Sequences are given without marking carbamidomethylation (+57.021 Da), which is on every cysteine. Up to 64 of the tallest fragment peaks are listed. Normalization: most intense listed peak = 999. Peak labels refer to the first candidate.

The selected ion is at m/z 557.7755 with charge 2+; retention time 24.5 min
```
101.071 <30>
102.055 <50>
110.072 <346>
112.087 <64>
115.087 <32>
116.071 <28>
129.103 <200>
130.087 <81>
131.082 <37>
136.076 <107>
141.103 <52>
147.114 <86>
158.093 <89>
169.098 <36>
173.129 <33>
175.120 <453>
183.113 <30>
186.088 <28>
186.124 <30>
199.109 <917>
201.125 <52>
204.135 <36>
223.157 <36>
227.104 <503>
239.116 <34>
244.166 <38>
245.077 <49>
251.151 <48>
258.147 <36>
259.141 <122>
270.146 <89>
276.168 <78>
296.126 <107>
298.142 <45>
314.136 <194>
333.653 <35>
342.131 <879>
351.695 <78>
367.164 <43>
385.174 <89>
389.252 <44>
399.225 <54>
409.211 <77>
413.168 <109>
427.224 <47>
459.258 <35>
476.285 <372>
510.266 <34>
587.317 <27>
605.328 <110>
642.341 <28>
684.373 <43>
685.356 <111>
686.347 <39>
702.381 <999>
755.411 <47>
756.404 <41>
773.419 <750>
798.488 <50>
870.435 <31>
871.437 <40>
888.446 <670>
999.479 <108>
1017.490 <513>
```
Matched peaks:
mz,ion
175.12,y1
276.17,y2
389.25,y3
476.29,y4
605.33,y5
702.38,y6
351.70,y6++
773.42,y7
888.45,y8
1017.49,y9
227.10,b2
342.13,b3
413.17,b4
158.09,y1-NH3
259.14,y2-NH3
459.26,y4-NH3
587.32,y5-H2O
684.37,y6-H2O
685.36,y6-NH3
755.41,y7-H2O
870.44,y8-H2O
999.48,y9-H2O
199.11,a2
314.14,a3
385.17,a4
141.10,int(AP-CO)
169.10,int(AP)
173.13,int(SI-CO)
183.11,int(SI-H2O)
201.13,int(SI)
245.08,int(ED)
298.14,int(APE)
427.22,int(PESI)
102.06,immonium E
112.09,immonium R-NH3
Suggested sequence: PEDAPESITR, very high
Modifications: none; Molecular formula: C46H75N13O19; Theoretical neutral mass: 1113.5302 Da; Matched intensity: 81%; Protein match: Cleavage stimulation factor subunit 2 tau variant (CSTF2T, Q9H0L4); Residues: 121-130; Neutral mass: 1113.536 Da; Termini: one end was not made by the enzyme

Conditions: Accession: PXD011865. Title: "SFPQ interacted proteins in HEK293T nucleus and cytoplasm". Sample: Homo sapiens. Experimental condition: strain: HEK293T; material: cytoplasmic fraction; extract: anti-SFPQ immunoprecipitation. Peptides were produced with trypsin as the protease. Tandem mass spectra were obtained on LTQ Orbitrap Elite by means of HCD fragmentation.